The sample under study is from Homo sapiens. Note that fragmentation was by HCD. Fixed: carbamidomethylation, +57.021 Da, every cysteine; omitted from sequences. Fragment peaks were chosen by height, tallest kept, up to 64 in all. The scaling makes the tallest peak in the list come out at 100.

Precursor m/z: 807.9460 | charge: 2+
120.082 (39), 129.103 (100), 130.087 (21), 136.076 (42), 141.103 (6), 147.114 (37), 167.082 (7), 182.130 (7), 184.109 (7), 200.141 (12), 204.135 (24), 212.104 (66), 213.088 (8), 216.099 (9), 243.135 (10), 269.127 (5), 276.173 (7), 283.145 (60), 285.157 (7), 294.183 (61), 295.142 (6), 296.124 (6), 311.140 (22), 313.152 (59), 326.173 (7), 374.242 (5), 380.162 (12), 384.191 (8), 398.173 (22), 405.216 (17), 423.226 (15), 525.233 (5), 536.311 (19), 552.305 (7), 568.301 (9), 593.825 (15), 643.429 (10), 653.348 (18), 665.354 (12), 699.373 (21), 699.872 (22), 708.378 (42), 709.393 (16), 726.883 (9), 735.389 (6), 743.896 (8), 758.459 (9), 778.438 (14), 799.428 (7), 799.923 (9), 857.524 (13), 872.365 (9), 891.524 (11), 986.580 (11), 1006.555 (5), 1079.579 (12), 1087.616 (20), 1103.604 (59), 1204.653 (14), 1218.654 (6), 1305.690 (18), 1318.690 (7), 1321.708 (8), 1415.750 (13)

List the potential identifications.
KAPNTPDILEIEFK [99%]

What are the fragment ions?
120.082 (imm(F)), 129.103 (y1-H2O+), 130.087 (y1-NH3+), 147.114 (y1+), 182.130 (b2-H2O+), 184.109 (PN-CO internal), 200.141 (b2+), 212.104 (PN internal), 213.088 (PD internal), 216.099 (NT internal), 243.135 (LE internal), 276.173 (y2-H2O+), 294.183 (y2+), 295.142 (PNT-H2O internal), 313.152 (PNT internal), 326.173 (PDI internal), 384.191 (APNT internal), 405.216 (y3-H2O+), 423.226 (y3+), 525.233 (PNTPD internal), 536.311 (y4+), 552.305 (y9++), 568.301 (PDILE internal), 593.825 (y10-H2O++), 665.354 (y5+), 699.373 (y12-H2O++), 699.872 (y12-NH3++), 708.378 (y12++), 735.389 (y13-NH3++), 743.896 (y13++), 778.438 (y6+), 799.428 (p-NH3++), 799.923 (p-NH3++ isotope), 891.524 (y7+), 1006.555 (y8+), 1079.579 (b10+), 1103.604 (y9+), 1204.653 (y10+), 1318.690 (y11+), 1321.708 (b12+), 1415.750 (y12+)

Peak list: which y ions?
y1, y2, y3, y4, y5, y6, y7, y8, y9, y10, y11, y12 and y13.

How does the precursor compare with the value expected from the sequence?
Calc. m/z 807.9405, error +6.8 ppm.

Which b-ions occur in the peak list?
b2, b10 and b12.